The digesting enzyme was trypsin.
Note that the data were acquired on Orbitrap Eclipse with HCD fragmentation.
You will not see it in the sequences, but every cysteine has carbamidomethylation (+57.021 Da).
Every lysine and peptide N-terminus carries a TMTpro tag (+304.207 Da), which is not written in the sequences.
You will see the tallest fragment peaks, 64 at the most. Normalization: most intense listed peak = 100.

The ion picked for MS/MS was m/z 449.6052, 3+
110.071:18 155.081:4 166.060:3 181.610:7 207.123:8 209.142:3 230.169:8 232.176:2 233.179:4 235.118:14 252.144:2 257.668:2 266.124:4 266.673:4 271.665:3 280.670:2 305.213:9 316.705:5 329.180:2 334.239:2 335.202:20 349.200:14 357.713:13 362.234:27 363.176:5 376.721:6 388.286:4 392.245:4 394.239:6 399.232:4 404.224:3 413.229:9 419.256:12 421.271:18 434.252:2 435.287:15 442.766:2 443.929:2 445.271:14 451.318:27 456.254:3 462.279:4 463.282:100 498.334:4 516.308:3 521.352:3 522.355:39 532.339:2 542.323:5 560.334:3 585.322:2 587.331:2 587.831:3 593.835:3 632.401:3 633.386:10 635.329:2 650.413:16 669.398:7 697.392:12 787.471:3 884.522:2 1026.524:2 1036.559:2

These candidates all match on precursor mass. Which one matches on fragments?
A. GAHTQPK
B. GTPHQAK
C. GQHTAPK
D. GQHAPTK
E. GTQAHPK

B; GTPHQAK.

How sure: 99%
Peak assignments:
| m/z | ion |
|---|---|
| 110.07 | imm. H |
| 207.12 | int(PH-CO) |
| 235.12 | int(PH) |
| 266.12 | int(HQ) |
| 305.21 | whole tag |
| 334.24 | a1 |
| 349.20 | b4++ |
| 362.23 | b1 |
| 363.18 | int(PHQ) |
| 394.24 | y4++ |
| 404.22 | b5-H2O++ |
| 413.23 | b5++ |
| 434.25 | y5-NH3++ |
| 435.29 | a2 |
| 442.77 | y5++ |
| 443.93 | precursor-NH3+++ |
| 445.27 | b2-H2O |
| 451.32 | y1 |
| 463.28 | b2 |
| 522.36 | y2 |
| 532.34 | a3 |
| 542.32 | b3-H2O |
| 560.33 | b3 |
| 632.40 | y3-H2O |
| 633.39 | y3-NH3 |
| 650.41 | y3 |
| 669.40 | a4 |
| 697.39 | b4 |
| 787.47 | y4 |
| 884.52 | y5 |